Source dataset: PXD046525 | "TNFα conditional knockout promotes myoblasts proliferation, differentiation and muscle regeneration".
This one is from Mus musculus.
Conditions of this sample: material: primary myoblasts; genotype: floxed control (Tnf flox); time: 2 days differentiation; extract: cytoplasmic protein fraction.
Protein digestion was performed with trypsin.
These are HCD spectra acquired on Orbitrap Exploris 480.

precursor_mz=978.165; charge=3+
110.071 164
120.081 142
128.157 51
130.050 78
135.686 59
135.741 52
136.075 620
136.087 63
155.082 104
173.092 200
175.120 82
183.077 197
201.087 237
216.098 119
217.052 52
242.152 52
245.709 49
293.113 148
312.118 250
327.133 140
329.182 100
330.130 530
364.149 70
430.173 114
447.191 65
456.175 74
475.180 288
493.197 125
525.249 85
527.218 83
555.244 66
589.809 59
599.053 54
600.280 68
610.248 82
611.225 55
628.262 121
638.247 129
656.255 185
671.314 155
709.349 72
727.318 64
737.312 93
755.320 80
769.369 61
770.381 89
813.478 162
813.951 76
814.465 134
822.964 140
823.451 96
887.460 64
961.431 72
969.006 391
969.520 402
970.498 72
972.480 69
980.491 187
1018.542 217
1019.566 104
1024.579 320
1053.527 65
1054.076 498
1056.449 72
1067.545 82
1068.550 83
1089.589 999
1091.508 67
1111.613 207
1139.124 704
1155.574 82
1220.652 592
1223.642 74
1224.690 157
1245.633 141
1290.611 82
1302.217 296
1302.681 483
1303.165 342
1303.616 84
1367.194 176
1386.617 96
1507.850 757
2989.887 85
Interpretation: EAEYYVAAVYEHPSVLSPNPLELVSR
How sure: very high
Mods: none
Elemental formula: C134H202N32O42
Monoisotopic mass: 2931.4654 Da
Explained intensity: 64%
Bond coverage: 15 of 25
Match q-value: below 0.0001
Protein match: Biotinidase (Btd, Q8CIF4)
Position in protein: 31-56
Species: Mus musculus
Fragment annotation:
110.07,imm H
136.08,imm Y
173.09,a2
175.12,y1
183.08,b2-H2O
201.09,b2
242.15,int. VAA
293.11,int. EY
312.12,b3-H2O
327.13,int. YY
330.13,b3
364.15,int. AEY
430.17,int. YEH
456.18,int. EYY
475.18,b4-H2O
493.20,b4
527.22,int. AEYY
555.24,int. EYYV
628.26,a5
638.25,b5-H2O
656.26,b5
737.31,b6-H2O
755.32,b6
813.48,y7
813.95,y15-H2O²⁺
822.96,y15²⁺
969.01,y17²⁺
972.48,precursor-NH3³⁺
1018.54,y18²⁺
1024.58,y9
1054.08,y19²⁺
1089.59,y20²⁺
1111.61,y10
1139.12,y21²⁺
1220.65,y22²⁺
1224.69,y11
1507.85,y14